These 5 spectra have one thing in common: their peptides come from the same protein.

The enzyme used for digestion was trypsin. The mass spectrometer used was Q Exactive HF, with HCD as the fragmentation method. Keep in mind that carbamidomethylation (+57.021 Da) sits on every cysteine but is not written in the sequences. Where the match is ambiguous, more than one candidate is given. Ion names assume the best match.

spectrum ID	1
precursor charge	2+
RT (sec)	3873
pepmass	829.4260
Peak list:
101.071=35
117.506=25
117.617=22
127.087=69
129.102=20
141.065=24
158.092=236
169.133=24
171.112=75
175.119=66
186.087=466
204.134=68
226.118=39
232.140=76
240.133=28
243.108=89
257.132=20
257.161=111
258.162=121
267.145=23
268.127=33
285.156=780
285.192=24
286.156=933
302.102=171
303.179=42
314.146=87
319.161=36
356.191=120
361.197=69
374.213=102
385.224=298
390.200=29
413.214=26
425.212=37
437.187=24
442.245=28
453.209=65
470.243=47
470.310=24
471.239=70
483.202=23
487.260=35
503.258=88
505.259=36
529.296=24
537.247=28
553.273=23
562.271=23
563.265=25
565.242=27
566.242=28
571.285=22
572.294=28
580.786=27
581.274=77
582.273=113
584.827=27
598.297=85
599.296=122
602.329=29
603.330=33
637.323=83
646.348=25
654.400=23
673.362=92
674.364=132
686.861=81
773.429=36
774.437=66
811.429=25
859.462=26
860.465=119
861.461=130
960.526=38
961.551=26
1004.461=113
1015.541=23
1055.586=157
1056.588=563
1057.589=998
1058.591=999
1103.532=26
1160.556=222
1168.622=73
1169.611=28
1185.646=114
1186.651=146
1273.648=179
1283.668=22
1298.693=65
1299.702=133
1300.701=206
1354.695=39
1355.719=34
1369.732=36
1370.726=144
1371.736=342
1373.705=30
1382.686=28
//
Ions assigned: 101.071 is imm. Q, 129.102 is y1-H2O, 204.134 is y2, 258.162 is a2, 286.156 is b2, 319.161 is y3, 385.224 is b3, 390.200 is y4, 580.786 is y11++, 637.323 is y12++, 646.348 is y6, 654.400 is b6, 686.861 is y13++, 1004.461 is y9, 1103.532 is y10, 1160.556 is y11, 1273.648 is y12, 1354.695 is y13-H2O
Candidate: VWVIGVDQDQKADGK (confidence 90%)

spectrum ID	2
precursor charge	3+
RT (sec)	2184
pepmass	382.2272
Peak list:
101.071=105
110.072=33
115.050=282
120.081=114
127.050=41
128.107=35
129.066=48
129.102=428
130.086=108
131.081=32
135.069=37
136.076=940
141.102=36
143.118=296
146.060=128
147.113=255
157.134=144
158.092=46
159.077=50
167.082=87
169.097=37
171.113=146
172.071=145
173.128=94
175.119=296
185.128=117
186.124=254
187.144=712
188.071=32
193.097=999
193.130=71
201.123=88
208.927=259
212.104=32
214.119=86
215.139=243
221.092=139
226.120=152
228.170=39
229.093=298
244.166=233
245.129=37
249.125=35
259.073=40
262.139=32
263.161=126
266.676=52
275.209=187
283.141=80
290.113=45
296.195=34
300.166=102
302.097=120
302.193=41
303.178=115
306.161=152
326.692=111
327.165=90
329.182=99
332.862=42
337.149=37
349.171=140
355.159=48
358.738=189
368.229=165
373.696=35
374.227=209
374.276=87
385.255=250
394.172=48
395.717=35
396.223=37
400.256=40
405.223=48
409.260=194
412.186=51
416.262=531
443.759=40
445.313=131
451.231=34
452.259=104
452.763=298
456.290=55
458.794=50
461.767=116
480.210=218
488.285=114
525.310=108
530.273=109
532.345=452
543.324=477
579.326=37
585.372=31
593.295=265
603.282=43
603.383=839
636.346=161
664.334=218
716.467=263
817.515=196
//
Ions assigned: 115.050 is b2, 129.102 is y1-H2O, 130.086 is y1-NH3, 147.113 is y1, 229.093 is b3, 266.676 is y5++, 275.209 is y2, 302.193 is y6++, 329.182 is int(ASAV), 358.738 is y7++, 374.276 is y3, 400.256 is y8-H2O++, 409.260 is y8++, 412.186 is b5-NH3, 445.313 is y4, 458.794 is y9++, 532.345 is y5, 585.372 is y6-H2O, 603.383 is y6, 716.467 is y7, 817.515 is y8
Candidate: GGNVTLASAVKK (confidence 99%)

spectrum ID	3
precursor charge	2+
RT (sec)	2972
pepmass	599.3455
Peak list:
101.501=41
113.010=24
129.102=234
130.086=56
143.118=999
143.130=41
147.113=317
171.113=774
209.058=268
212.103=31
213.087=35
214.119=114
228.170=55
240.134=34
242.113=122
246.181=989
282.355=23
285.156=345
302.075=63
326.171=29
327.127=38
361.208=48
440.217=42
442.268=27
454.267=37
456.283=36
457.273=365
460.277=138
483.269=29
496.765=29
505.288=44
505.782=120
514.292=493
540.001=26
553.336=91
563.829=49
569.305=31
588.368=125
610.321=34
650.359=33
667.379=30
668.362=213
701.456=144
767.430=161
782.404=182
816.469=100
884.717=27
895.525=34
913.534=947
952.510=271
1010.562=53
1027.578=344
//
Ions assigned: 129.102 is y1-H2O, 130.086 is y1-NH3, 143.118 is a2, 147.113 is y1, 171.113 is b2, 212.103 is int(NP), 213.087 is int(PD), 214.119 is int(VN), 228.170 is y2-H2O, 246.181 is y2, 285.156 is b3, 326.171 is int(PDI), 327.127 is int(NPD), 361.208 is y3, 440.217 is int(NPDI), 442.268 is y4-H2O, 454.267 is int(PDIK), 456.283 is int(DIKV), 457.273 is y8++, 460.277 is y4, 505.288 is y9-H2O++, 505.782 is y9-NH3++, 514.292 is y9++, 553.336 is int(PDIKV), 563.829 is y10++, 588.368 is y5, 610.321 is b6, 668.362 is int(PDIKVD), 701.456 is y6, 895.525 is y8-H2O, 913.534 is y8, 952.510 is b9, 1010.562 is y9-NH3, 1027.578 is y9
Candidate: AVNPDIKVDVK (confidence 99%)

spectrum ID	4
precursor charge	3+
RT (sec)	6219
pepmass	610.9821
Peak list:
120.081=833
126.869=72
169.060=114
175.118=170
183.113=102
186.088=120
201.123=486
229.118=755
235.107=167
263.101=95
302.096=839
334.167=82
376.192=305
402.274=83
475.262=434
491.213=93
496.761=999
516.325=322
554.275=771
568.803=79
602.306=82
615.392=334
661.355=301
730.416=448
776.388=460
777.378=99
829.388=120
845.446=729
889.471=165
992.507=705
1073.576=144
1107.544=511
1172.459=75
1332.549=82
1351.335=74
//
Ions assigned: 120.081 is imm. F, 169.060 is b2-NH3, 175.118 is y1, 186.088 is b2, 376.192 is y3, 475.262 is y4, 661.355 is y6, 776.388 is y7, 829.388 is b8, 889.471 is y8
Candidate: ANPDVNFAIIDSVVSNR (confidence 99%)

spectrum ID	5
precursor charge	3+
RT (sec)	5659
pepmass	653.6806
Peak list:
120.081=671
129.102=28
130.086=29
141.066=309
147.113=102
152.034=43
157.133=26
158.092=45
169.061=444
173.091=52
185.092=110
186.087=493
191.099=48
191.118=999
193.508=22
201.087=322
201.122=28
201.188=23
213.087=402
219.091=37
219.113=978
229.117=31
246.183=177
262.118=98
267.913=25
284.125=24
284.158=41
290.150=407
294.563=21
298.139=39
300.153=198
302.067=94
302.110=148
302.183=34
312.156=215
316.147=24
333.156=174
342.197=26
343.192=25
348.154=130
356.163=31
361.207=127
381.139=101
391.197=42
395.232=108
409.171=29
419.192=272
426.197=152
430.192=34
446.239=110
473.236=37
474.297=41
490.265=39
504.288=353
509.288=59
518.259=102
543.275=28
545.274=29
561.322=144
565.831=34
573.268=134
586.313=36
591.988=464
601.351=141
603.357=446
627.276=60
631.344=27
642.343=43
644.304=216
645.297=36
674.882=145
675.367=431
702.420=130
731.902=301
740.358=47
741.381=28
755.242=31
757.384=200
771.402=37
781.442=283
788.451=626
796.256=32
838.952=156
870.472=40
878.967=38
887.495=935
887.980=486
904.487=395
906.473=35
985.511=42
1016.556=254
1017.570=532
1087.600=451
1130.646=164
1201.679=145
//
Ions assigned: 120.081 is imm. F, 129.102 is y1-H2O, 130.086 is y1-NH3, 147.113 is y1, 158.092 is a2, 169.061 is b2-NH3, 186.087 is b2, 298.139 is int(IDS-H2O), 302.183 is y5++, 312.156 is int(PDV), 316.147 is int(IDS), 333.156 is int(NFA), 381.139 is b4-NH3, 395.232 is y7++, 426.197 is int(NPDV), 446.239 is int(NFAI), 504.288 is y4, 509.288 is y9++, 565.831 is y10++, 573.268 is int(PDVNF), 591.988 is y16+++, 601.351 is y11++, 603.357 is y5, 644.304 is int(PDVNFA), 674.882 is y12++, 702.420 is y6, 731.902 is y13++, 781.442 is y14++, 838.952 is y15++, 878.967 is y16-NH3++, 904.487 is y8, 1017.570 is y9, 1130.646 is y10, 1201.679 is y11
Candidate: ANPDVNFAIIDSVVSNRK (confidence 99%)
Likely co-fragmented peptide: AFAEVLNSLDVK [z=2] - 219.113 is b2, 246.183 is y2, 290.150 is b3, 361.207 is y3, 419.192 is b4, 518.259 is b5, 561.322 is y5, 631.344 is b6, 675.367 is y6, 788.451 is y7, 1016.556 is y9, 1087.600 is y10

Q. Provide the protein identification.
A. BMP family ABC transporter substrate-binding protein (BSQ49_11380, A0A3Q8CY96, Liquorilactobacillus hordei).

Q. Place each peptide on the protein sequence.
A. ANPDVNFAIIDSVVSNR (117-133), ANPDVNFAIIDSVVSNRK (117-134), AVNPDIKVDVK (187-197), VWVIGVDQDQKADGK (248-262), GGNVTLASAVKK (265-276).

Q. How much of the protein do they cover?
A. 56 of 340 residues (16%).